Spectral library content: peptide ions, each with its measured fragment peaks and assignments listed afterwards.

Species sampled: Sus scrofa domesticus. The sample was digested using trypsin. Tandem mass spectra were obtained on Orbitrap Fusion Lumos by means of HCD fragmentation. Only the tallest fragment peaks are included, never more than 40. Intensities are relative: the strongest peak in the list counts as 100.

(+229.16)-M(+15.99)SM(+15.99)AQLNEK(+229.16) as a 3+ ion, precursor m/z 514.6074
110.07 25
175.12 12
188.16 9
223.62 11
230.17 100 tag ion
248.18 12
265.14 11
287.19 10
297.13 34
306.14 17
318.17 16
341.69 10
358.26 18 y1-H2O
373.69 9
376.28 67 y1
377.21 10 b1
386.26 37
400.24 10 b2-CH4SO
444.27 9
446.23 21 b2-H2O
464.24 36 b2
473.33 9
486.32 23
487.31 12 y2-H2O
493.60 10
505.32 32 y2
543.33 9
547.27 26 b3-CH4SO
587.37 11
590.32 9
602.33 19 y3-NH3
611.27 39 b3
618.31 19 b4-CH4SO
619.36 52 y3
630.33 9
682.31 19 b4
682.37 16
732.44 20 y4
746.37 17 b5-CH4SO
810.37 15 b5
Reliability: very high, 99%

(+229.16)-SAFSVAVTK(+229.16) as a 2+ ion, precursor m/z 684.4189
110.07 7
120.08 5 imm F
136.08 5
175.12 10
176.16 7
188.16 9
230.17 100 tag ion
230.18 6
248.18 5
301.21 6
317.20 6 b1
358.23 8
376.28 33 y1
377.24 7
386.26 6
388.24 7 b2
400.28 7
433.30 6
473.33 7
477.32 10 y2
485.33 7
487.27 11
489.36 7
491.28 5
535.31 7 b3
539.34 11
587.32 5
600.36 7
622.34 11 b4
647.43 6 y4
721.41 9 b5
780.41 10
792.45 13 b6
828.47 6
829.47 7
879.48 6
891.51 5 b7
1209.70 7
1210.70 9
1213.70 5
Reliability: very high, 99%